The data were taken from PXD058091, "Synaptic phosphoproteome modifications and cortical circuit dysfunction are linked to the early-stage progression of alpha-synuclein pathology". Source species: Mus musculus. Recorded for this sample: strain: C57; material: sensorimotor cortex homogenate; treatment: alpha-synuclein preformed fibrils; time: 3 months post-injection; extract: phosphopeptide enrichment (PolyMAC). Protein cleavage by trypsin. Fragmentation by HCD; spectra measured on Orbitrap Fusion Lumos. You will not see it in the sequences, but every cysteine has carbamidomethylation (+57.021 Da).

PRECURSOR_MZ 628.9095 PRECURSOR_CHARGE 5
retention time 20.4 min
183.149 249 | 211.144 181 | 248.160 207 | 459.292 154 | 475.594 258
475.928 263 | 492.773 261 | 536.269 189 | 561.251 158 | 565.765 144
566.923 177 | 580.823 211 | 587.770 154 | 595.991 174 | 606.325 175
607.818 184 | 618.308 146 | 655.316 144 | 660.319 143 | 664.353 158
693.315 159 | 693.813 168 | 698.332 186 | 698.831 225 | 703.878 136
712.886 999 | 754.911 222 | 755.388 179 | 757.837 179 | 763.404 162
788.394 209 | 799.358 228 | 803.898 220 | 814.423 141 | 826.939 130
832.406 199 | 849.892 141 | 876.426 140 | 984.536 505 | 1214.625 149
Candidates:
1) TPNHDGGKHTEPNETTPLTEPEKGPVETK | 0.90
PTMs: none; Chemical formula: C133H210N38O50; Calculated mass: 3139.5058 Da; Precursor error: +1.7 ppm; Explained intensity: 55%; Bonds covered: 9 of 28; Source protein: Isoform 2 of Neural cell adhesion molecule 1 (Ncam1, P13595-2); Position in protein: 788-816
Identified fragments: 248.160 = y2; 984.536 = y9; 492.773 = y9²⁺; 1214.625 = y11; 607.818 = y11²⁺; 664.353 = y12²⁺; 712.886 = y13²⁺; 475.594 = y13³⁺; 763.404 = y14²⁺; 587.770 = b11²⁺; 693.315 = b13²⁺; 757.837 = b14²⁺; 703.878 = y13-H2O²⁺; 799.358 = b15-H2O²⁺; 183.149 = internal PL-CO; 211.144 = internal PL; 475.928 = y13³⁺ M+1; 693.813 = b13²⁺ M+1